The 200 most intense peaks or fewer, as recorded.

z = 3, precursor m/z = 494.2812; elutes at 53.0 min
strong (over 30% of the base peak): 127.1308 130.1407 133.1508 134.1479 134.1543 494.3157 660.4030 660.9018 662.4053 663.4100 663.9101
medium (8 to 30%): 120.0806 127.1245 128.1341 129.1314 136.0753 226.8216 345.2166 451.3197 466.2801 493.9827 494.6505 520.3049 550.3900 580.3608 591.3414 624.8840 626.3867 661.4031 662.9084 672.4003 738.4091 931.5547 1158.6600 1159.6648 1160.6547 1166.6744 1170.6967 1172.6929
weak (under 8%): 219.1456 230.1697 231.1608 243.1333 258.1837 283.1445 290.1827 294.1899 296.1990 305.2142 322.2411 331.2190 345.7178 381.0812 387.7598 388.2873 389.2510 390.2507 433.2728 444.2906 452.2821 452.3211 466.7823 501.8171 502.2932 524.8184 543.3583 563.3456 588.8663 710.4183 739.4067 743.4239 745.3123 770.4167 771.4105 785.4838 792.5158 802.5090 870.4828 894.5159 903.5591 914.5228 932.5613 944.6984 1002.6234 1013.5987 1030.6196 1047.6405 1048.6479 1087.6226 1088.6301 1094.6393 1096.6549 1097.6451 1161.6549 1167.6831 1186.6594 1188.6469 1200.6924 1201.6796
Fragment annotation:
mz,ion
451.3197,y1 +K(tmtpro)
580.3608,y2 +E
743.4239,y3 +Y
433.2728,b1 +(tmtpro)-Q
520.3049,b2 +S
591.3414,b3 +A
738.4091,b4 +F
502.2932,b2-H2O
563.3456,a3
710.4183,a4
120.0806,Imm-F
136.0753,Imm-Y
305.2142,tag ion
127.1245,tag reporter
127.1308,tag reporter
128.1341,tag reporter
129.1314,tag reporter
130.1407,tag reporter
133.1508,tag reporter
134.1479,tag reporter
134.1543,tag reporter
452.3211,y1 isotope
739.4067,b4 isotope
Rank 1: (tmtpro)-QSAFYEK(tmtpro), 99%
Modified residues: a TMTpro tag on the N-terminus and a TMTpro tag on K7
Monoisotopic mass: 1479.8219 Da
Error: -0.1 ppm
Explained intensity: 36%
Bonds covered: 6 of 6
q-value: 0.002
Protein match: Uncharacterized protein (Bd2383, Q6MKK5)
Residues: 191-197
Taxon: Bdellovibrio bacteriovorus
Stretches of unproven order: none

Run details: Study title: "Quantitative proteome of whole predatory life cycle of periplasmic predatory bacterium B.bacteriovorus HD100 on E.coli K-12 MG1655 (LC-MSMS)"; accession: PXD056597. The sample is from Bdellovibrio bacteriovorus HD100. The sample was digested using trypsin. Data acquired on Orbitrap Fusion Lumos.